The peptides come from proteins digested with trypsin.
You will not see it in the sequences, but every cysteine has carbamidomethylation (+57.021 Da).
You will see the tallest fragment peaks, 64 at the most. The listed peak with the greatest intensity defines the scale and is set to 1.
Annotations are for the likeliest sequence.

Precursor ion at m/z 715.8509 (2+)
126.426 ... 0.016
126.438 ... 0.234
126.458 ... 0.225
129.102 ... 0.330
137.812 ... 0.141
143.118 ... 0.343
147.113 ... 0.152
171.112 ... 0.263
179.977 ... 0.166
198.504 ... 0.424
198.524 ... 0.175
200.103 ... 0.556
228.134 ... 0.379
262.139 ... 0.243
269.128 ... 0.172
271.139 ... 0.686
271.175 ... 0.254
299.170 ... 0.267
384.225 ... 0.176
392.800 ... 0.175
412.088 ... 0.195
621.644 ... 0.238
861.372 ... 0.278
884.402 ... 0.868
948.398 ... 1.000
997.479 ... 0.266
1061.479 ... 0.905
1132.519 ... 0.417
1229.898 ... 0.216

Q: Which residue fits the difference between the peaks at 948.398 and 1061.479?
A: Spacing 113.081 -> leucine or isoleucine (L/I), residue mass 113.084.

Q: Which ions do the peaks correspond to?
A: 147.113 = y1 +K, 262.139 = y2 +D, 861.372 = y7, 948.398 = y8 +S, 1061.479 = y9 +I, 1132.519 = y10 +A, 171.112 = b2 +VA, 228.134 = b3 +G, 299.170 = b4 +A, 129.102 = y1-H2O, 884.402 = y8-CH4SO, 143.118 = a2, 271.175 = a4, 200.103 = int(AGA), 271.139 = int(AGAA)

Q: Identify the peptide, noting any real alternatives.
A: VAGAAISSHM[Oxidation]DIDK
Estimated confidence: 99%

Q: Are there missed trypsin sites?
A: There are none.